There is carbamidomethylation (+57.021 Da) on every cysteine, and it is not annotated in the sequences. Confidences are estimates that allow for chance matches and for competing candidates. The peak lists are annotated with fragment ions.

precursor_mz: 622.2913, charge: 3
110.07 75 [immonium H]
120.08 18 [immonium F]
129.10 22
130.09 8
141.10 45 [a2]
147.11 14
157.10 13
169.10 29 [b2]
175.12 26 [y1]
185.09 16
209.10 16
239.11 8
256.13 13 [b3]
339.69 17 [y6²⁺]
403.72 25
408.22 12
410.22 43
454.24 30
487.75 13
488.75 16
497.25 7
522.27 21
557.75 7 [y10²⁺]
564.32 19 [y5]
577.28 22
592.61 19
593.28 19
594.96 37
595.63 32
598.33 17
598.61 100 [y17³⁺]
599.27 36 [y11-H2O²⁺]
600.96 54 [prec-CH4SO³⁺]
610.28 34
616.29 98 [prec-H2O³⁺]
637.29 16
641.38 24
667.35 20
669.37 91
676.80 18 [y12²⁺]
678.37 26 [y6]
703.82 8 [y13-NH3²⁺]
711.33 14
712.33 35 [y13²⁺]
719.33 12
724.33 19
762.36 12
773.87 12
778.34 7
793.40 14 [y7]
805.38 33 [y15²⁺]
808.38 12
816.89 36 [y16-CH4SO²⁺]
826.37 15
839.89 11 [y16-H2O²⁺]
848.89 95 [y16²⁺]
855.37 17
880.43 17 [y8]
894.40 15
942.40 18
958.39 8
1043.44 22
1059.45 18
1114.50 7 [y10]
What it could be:
1. APSSVAHTSM[Oxidation]SDNGGFKR [98%]
Mods: oxidation on M10
Calculated monoisotopic mass: 1863.8534 Da
Backbone bonds with an ion: 11 of 17
Residues the ladder does not order: S4-V5, H7-T8, S9-M10, G14-K17

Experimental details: This one is from Homo sapiens. Digestion protease: trypsin. The technique used to fragment the peptides was HCD.